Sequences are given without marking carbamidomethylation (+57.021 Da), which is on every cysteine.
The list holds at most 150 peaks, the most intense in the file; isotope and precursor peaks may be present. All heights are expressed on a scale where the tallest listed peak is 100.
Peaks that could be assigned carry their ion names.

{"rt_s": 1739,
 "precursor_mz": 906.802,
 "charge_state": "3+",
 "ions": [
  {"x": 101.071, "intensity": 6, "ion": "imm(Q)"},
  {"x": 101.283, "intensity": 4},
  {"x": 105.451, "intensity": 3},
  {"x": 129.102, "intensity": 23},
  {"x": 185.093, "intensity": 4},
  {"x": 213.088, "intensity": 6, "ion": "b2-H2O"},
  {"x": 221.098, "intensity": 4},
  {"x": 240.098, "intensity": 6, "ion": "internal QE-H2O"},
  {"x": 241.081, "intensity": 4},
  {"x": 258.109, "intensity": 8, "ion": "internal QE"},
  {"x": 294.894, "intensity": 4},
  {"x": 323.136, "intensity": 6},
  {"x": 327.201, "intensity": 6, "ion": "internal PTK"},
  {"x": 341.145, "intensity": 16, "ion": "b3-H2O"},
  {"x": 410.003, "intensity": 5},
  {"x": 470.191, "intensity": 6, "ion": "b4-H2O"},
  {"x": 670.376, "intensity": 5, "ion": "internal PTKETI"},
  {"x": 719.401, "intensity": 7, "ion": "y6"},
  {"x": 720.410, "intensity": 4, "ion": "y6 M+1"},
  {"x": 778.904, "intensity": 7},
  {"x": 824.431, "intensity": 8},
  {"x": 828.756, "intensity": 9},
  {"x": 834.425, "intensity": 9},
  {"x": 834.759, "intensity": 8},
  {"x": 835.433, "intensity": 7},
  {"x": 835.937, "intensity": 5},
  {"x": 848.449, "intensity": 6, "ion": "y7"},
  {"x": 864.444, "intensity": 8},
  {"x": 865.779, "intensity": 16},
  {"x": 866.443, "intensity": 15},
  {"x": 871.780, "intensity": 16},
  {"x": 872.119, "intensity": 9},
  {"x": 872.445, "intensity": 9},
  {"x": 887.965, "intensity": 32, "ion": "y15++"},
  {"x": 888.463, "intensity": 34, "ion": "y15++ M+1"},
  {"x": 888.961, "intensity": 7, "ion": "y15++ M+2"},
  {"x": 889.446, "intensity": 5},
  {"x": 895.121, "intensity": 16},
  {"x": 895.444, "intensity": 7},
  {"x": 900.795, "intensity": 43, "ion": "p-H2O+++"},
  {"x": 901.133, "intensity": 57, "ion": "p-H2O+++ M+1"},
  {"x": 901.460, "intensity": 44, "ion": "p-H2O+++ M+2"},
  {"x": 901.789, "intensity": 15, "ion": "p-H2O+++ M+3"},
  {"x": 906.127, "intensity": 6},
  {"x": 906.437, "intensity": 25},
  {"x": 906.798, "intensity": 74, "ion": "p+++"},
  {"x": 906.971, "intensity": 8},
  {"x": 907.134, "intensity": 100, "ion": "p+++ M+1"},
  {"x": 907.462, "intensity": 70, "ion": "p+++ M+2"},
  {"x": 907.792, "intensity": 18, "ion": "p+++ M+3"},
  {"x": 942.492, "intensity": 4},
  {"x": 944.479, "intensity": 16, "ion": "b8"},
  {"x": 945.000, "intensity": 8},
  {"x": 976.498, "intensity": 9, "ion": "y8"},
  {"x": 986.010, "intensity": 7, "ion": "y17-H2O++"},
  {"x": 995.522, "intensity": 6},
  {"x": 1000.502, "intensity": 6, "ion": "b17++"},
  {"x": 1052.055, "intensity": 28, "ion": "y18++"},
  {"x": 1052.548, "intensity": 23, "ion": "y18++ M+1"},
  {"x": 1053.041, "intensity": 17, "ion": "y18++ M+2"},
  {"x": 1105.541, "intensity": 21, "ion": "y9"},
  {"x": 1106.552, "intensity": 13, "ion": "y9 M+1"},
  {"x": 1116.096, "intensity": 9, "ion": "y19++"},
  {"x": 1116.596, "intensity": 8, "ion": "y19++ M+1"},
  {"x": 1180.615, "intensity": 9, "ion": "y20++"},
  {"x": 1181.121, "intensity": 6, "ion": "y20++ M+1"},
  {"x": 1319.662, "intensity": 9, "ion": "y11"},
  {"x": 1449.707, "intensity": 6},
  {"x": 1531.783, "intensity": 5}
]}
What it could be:
  ETQEKNTLPTKETIEQEKRSEIS: high, 90%
Mods: none | Explained intensity: 73% | Bond coverage: 9 of 22 | Protein match: Thymosin beta-10 (TMSB10, P63313) | Organism: Homo sapiens | Order not fixed by the main ion series: E1-Q3, N6-L8, P9-E12, T13-I14, K18-S23

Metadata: In terms of species, the sample is from Homo sapiens. Sample conditions: strain: MCF-7; material: cell lysate; method: SILAC, Q Exactive; silac pair: MCF-7 vs MCF-7 control. Peptide fragmentation: HCD.